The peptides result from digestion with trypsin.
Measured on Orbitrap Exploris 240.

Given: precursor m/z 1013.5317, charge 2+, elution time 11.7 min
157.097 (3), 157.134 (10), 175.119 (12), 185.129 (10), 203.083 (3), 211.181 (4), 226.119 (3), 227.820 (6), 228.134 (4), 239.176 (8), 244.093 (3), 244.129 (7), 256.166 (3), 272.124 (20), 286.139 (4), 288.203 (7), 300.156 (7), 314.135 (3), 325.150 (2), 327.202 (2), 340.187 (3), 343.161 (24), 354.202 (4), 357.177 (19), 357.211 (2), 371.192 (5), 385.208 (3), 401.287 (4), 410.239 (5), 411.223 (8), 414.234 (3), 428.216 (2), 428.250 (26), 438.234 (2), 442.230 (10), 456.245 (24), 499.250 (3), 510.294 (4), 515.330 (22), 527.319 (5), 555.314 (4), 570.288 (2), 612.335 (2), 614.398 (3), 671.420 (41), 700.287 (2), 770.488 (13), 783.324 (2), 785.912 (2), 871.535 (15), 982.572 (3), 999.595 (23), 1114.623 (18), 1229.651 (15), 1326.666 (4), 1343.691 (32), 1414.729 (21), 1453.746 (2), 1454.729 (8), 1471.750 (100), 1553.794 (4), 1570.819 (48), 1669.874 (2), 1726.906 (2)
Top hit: ALDGVVGANDDQTVGVNILR [99%]
Modifications: none
Formula: C85H144N26O31
Mass error: -0.1 ppm
Explained intensity: 84%
Backbone bonds with an ion: 18 of 19
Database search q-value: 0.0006
Order taken from the database: A1-L2
Peak identities: {"157.097": "int(GV)", "157.134": "a2+", "175.119": "y1+", "185.129": "b2+", "228.134": "int(NI)", "244.093": "int(DQ)", "256.166": "int(GVV)", "272.124": "int(DGV)", "286.139": "int(LDG)", "288.203": "y2+", "300.156": "b3+", "327.202": "int(VNI)", "357.177": "b4+", "357.211": "int(TVGV)", "371.192": "int(DGVV)", "385.208": "int(LDGV)", "401.287": "y3+", "428.250": "a5+", "438.234": "b5-H2O+", "456.245": "b5+", "515.330": "y4+", "527.319": "a6+", "555.314": "b6+", "612.335": "b7+", "614.398": "y5+", "671.420": "y6+", "770.488": "y7+", "785.912": "y15++", "871.535": "y8+", "982.572": "y9-NH3+", "999.595": "y9+", "1114.623": "y10+", "1229.651": "y11+", "1326.666": "y12-NH3+", "1343.691": "y12+", "1414.729": "y13+", "1453.746": "y14-H2O+", "1454.729": "y14-NH3+", "1471.750": "y14+", "1553.794": "y15-NH3+", "1570.819": "y15+", "1669.874": "y16+", "1726.906": "y17+"}